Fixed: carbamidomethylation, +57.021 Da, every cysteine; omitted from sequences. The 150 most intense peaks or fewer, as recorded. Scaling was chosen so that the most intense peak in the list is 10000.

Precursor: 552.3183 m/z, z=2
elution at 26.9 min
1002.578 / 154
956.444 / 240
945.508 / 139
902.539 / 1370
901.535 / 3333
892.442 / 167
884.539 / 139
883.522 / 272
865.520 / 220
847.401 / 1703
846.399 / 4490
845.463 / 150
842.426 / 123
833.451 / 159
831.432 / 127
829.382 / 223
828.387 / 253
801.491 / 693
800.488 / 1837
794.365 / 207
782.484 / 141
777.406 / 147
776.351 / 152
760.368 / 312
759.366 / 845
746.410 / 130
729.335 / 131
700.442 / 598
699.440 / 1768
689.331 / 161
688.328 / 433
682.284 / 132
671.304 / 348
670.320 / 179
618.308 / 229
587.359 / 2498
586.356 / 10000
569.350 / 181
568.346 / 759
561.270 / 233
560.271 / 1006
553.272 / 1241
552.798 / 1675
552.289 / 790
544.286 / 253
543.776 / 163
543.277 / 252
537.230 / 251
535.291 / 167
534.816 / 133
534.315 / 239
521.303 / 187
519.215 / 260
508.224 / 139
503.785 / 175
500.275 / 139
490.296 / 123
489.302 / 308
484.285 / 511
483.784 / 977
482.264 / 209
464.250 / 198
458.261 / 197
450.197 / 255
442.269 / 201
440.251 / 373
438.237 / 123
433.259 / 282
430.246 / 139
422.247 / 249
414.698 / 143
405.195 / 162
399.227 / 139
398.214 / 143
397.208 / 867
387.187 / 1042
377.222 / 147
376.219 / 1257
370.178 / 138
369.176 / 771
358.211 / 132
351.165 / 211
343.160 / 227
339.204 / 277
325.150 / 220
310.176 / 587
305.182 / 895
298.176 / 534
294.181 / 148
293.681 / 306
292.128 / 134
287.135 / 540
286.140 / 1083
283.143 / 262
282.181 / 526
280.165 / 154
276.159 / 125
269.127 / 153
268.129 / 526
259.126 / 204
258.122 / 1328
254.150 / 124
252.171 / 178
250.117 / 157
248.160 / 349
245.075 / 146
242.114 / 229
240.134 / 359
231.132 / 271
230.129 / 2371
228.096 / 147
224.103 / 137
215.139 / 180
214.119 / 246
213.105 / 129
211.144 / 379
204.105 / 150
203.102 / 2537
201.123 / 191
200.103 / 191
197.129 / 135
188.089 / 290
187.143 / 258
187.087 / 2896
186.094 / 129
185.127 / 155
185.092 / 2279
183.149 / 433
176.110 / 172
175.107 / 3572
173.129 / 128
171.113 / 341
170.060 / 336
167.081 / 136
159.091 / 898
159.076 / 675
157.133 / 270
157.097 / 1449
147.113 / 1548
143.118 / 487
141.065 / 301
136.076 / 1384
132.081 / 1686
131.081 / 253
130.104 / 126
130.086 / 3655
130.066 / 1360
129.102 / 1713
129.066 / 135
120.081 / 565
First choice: TTTTIPLAGTK
Confidence: confident
Modifications: none; Elemental formula: C48H86N12O17; Error: -1.2 ppm; Backbone bonds with an ion: 10 of 10; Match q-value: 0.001; Neutral mass: 1102.622 Da
Ions assigned: internal AG (129.066); y1-H2O (129.102); y1-NH3 (130.086); y1-H2O 13C (130.104); internal GT-CO (131.081); internal GT-H2O (141.065); y1 (147.113); internal LA-CO (157.133); internal GT (159.076); a2 (175.107); a2 13C (176.110); internal IP-CO (183.149); b2-H2O (185.092); internal LA (185.127); b2-H2O 13C (186.094); internal TI-CO (187.143); internal TI-H2O (197.129); b2 (203.102); b2 13C (204.105); internal IP (211.144); internal TI (215.139); y2 (248.160); a3 (276.159); internal PLA (282.181); b3-H2O (286.140); y6++ (293.681); y6++ 13C (294.181); y3 (305.182); internal PLAG (339.204); y4-H2O (358.211); y4 (376.219); y4 13C (377.222); b4-H2O (387.187); b4 (405.195); internal PLAGT (440.251); y9-H2O++ (442.269); y5 (489.302); b5-H2O (500.275); y6-H2O (568.346); y6-H2O 13C (569.350); y6 (586.356); y6 13C (587.359); y7 (699.440); y7 13C (700.442); y8-H2O (782.484); y8 (800.488); y8 13C (801.491); y9-H2O (883.522); y9 (901.535); y9 13C (902.539); y10 (1002.578)

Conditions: Peptides were produced with trypsin as the protease. Spectra from Q Exactive HF, fragmentation method HCD.